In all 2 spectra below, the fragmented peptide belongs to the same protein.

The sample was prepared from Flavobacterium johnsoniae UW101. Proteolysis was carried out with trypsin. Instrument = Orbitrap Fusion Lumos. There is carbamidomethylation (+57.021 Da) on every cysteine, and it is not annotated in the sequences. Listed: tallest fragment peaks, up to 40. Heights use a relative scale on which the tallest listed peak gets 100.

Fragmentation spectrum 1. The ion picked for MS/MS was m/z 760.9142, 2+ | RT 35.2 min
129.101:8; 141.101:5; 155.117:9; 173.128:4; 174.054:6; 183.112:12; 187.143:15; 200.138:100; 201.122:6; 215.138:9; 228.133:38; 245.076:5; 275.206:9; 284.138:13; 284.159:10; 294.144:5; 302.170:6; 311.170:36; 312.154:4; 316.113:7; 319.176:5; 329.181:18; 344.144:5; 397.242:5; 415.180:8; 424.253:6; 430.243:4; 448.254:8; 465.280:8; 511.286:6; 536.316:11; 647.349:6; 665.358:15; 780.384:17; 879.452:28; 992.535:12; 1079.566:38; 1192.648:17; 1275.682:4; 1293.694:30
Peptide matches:
- NITLSIVDEAW(kyn)KK	0.90
Interpreted peaks: y2 (275.206); y3 (465.280); y4 (536.316); y5 (665.358); y6 (780.384); y7 (879.452); y8 (992.535); y9 (1079.566); y10 (1192.648); y11 (1293.694); y11++ (647.349); b2 (228.133); b3 (329.181); y1-H2O (129.101); y3-NH3 (448.254); y11-H2O (1275.682); b3-H2O (311.170); b3-NH3 (312.154); b4-H2O (424.253); b5-H2O (511.286); a2 (200.138); int LS-CO (173.128); int LS-H2O (183.112); int IT-CO (187.143); int LS (201.122); int IT (215.138); int DE (245.076); int TLS-H2O (284.159); int TLS (302.170); int DEA (316.113); int W(kyn)K (319.176); int VDE (344.144); int VDEA (415.180)

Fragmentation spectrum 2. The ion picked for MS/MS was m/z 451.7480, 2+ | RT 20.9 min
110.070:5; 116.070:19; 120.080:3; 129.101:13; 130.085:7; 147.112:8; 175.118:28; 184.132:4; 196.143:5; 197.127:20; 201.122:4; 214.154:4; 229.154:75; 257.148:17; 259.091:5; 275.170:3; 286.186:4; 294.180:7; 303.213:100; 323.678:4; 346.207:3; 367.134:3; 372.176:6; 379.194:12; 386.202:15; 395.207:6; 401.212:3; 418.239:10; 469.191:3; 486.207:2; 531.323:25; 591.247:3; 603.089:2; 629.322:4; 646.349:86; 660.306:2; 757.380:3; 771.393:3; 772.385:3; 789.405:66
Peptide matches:
- IE(me)DIDKR	0.90
Interpreted peaks: y1 (175.118); y2 (303.213); y3 (418.239); y4 (531.323); y5 (646.349); y5++ (323.678); y6 (789.405); y6++ (395.207); b2 (257.148); b3 (372.176); y2-NH3 (286.186); y3-NH3 (401.212); y5-NH3 (629.322); y6-H2O (771.393); y6-NH3 (772.385); y6-H2O++ (386.202); a2 (229.154); int E(me)D (259.091)

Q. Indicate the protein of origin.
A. Protein translocase subunit SecA (secA, A5F9W6).

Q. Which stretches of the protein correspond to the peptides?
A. IEDIDKR (77-83), NITLSIVDEAWKK (954-966).

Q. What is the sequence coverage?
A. 2% of the protein: 20 of 1114 residues.